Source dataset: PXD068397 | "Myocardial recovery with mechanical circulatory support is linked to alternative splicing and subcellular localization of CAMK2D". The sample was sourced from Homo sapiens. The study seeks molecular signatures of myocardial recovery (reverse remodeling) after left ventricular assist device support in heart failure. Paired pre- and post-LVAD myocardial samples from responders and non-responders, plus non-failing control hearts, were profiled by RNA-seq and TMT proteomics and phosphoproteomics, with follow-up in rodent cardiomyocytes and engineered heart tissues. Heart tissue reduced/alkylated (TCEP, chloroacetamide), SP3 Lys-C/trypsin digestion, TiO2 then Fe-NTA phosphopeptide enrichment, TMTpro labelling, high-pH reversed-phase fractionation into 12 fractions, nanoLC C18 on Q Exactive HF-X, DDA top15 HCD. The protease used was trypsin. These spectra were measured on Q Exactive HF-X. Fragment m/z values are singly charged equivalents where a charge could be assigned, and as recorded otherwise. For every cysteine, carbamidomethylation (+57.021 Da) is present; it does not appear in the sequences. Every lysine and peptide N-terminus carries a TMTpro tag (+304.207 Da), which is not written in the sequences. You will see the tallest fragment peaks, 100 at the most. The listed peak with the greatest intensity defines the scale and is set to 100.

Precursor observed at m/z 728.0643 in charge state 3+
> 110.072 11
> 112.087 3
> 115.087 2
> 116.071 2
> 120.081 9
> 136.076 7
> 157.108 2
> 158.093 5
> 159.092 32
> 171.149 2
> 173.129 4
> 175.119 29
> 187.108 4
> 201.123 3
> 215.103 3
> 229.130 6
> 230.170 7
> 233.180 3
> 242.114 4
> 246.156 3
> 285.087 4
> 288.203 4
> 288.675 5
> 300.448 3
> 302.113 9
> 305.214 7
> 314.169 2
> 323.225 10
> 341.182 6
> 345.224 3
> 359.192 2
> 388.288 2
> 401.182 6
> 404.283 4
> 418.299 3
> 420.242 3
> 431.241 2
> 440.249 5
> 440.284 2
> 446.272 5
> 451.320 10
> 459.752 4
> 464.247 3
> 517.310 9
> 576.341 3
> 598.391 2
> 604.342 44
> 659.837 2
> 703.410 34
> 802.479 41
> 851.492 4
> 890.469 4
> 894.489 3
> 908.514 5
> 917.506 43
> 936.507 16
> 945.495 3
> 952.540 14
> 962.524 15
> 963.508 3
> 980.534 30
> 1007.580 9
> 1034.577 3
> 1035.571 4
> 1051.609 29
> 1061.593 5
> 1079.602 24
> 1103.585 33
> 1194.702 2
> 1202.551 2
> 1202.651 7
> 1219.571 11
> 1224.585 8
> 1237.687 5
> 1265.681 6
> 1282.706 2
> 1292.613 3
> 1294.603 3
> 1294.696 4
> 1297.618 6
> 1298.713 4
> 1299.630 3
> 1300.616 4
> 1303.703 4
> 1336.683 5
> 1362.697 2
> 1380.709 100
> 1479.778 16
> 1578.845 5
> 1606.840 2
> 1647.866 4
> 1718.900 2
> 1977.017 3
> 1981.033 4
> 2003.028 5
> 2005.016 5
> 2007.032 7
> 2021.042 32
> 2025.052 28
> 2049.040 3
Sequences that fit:
#1 RDTTTTVWDVVSATVAR	0.99
Calculated mass: 2181.1714 Da; Error: -0.2 ppm; Share of listed intensity explained: 67%; Source protein: Titin (TTN, Q8WZ42); Position in protein: 24290-24306; Stretches of unproven order: R1-D2
Fragment assignments: 112.087 is immonium R-NH3; 157.108 is y1-H2O; 158.093 is y1-NH3; 159.092 is immonium W; 173.129 is int. TV-CO; 175.119 is y1; 187.108 is int. VS; 201.123 is int. TV; 215.103 is int. DV; 229.130 is y2-NH3; 246.156 is y2; 288.675 is b2++; 302.113 is int. WD; 305.214 is intact tag; 314.169 is int. DVV; 345.224 is y3; 359.192 is int. VSAT; 401.182 is int. VWD; 431.241 is b5-H2O++; 440.249 is b5++; 446.272 is y4; 517.310 is y5; 576.341 is b2; 604.342 is y6; 703.410 is y7; 802.479 is y8; 917.506 is y9; 952.540 is a6; 962.524 is b6-H2O; 963.508 is b6-NH3; 980.534 is b6; 1051.609 is a7; 1061.593 is b7-H2O; 1079.602 is b7; 1103.585 is y10; 1202.651 is y11; 1237.687 is a8; 1265.681 is b8; 1303.703 is y12; 1362.697 is b9-H2O; 1380.709 is b9; 1479.778 is b10; 1578.845 is b11; 1606.840 is y15; 1647.866 is b12-H2O; 1718.900 is b13-H2O